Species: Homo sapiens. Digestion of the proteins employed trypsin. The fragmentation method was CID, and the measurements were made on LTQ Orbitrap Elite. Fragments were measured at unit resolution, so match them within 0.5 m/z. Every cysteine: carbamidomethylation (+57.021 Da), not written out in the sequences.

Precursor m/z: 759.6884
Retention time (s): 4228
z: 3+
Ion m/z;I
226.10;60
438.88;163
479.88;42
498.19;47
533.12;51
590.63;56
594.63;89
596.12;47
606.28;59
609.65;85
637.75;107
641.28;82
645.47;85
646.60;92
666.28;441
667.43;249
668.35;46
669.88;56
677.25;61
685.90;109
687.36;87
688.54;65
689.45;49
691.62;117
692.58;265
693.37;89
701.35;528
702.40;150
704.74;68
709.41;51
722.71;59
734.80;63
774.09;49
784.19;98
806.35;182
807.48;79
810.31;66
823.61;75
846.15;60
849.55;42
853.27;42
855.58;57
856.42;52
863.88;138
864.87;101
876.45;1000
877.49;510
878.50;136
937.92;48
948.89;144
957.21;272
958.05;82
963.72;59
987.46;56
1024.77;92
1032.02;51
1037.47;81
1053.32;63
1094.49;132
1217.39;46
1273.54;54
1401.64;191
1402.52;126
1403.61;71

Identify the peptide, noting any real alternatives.
1. GFCWCVDKYGQPLPGYTTK 99%

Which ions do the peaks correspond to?
438.88 (y8++), 533.12 (b4-H2O), 637.75 (b10++), 666.28 (y6), 667.43 (y6 isotope), 701.35 (b11++), 784.19 (y14++), 806.35 (b13++), 810.31 (b6), 863.88 (y15++), 876.45 (y8), 877.49 (y8 isotope), 957.21 (y16++), 987.46 (y9-NH3), 1037.47 (y17++), 1053.32 (b8), 1273.54 (b10), 1401.64 (b11), 1402.52 (b11 isotope)

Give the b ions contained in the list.
b6, b8, b10, b11 and b13.